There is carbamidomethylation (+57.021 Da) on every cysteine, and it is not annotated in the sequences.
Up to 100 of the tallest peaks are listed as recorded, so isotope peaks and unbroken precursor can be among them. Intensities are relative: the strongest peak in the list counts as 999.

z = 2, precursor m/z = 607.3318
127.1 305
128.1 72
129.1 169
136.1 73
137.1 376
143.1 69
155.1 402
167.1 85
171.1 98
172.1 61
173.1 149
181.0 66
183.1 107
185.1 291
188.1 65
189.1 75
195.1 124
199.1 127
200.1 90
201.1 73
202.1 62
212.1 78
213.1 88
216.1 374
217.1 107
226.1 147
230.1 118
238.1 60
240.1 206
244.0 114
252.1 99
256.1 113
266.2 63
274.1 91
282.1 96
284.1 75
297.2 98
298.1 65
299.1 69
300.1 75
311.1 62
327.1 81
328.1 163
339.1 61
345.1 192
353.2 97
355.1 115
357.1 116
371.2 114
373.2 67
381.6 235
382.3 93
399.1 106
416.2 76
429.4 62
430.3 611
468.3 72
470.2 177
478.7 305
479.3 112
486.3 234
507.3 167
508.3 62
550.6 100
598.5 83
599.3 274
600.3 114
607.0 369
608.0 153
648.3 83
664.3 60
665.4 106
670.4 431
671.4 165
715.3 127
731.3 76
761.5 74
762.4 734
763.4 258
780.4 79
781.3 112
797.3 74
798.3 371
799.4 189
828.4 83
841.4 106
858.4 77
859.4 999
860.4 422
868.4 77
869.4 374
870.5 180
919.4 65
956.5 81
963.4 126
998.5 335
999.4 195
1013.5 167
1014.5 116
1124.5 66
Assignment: VTGPPPGTPQPR[Label:13C(6)15N(4)], probability 99%
Mods: a heavy SILAC label on R12; Molecular formula: C47[13C]6H86N12[15N]4O16; Precursor mass error: +0.0 ppm; Intensity explained: 34%; Measured neutral mass: 1212.649 Da
Interpreted peaks: 167.1 [y1-H2O], 173.1 [a2], 183.1 [b2-H2O], 185.1 [y1], 230.1 [a3], 240.1 [b3-H2O], 282.1 [y2], 327.1 [a4], 355.1 [b4], 430.3 [y8++], 478.7 [y9++], 507.3 [y4], 508.3 [y4 isotope], 598.5 [p-H2O++], 648.3 [y6-NH3], 665.4 [y6], 762.4 [y7], 763.4 [y7 isotope], 859.4 [y8], 860.4 [y8 isotope], 956.5 [y9], 1013.5 [y10], 1014.5 [y10 isotope]

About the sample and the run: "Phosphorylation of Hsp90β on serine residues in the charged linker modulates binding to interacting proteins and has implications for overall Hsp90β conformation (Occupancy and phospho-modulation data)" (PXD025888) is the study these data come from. The sample derives from Homo sapiens. Instrument: Orbitrap Fusion. Expect fragment mass errors of up to 0.5 m/z.